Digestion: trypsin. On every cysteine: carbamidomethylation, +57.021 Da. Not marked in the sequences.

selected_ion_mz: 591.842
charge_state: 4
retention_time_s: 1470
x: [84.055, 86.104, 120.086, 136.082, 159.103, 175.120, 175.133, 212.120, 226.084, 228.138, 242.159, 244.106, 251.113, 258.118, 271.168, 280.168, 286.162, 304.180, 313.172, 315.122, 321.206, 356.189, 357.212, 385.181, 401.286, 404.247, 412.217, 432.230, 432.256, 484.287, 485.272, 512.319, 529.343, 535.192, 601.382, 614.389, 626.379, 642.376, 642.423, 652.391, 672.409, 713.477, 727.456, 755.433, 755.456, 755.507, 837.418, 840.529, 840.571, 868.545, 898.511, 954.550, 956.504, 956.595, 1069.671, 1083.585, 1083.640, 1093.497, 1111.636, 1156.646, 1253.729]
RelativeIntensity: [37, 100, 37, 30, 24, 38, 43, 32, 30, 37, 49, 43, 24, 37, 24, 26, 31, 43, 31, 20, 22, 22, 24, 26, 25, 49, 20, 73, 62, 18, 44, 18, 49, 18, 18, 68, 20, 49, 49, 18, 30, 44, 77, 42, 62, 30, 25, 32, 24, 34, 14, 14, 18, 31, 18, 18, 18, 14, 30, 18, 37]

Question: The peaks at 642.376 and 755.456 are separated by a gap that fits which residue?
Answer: Observed 113.080, residue mass 113.084, matched to leucine or isoleucine (L/I).

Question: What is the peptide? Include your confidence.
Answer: RFQPILLNEPSINEALQILR, probability 99%

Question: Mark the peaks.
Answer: 175.120: y1, 271.168: y2-17, 286.162: b2-18, 304.180: b2, 313.172: b5-17^2+, 401.286: y3, 404.247: a3, 412.217: int PSIN, 432.230: b3, 512.319: y4-17, 529.343: y4, 614.389: a5, 642.376: b5, 642.423: y5, 713.477: y6, 727.456: a6, 755.456: b6, 868.545: b7, 956.595: y8, 1069.671: y9, 1083.640: a9, 1111.636: b9, 1156.646: y10, 1253.729: y11

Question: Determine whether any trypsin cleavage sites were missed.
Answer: The count is 1, after R1.

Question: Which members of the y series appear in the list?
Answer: y1, y3, y4, y5, y6, y8, y9, y10 and y11.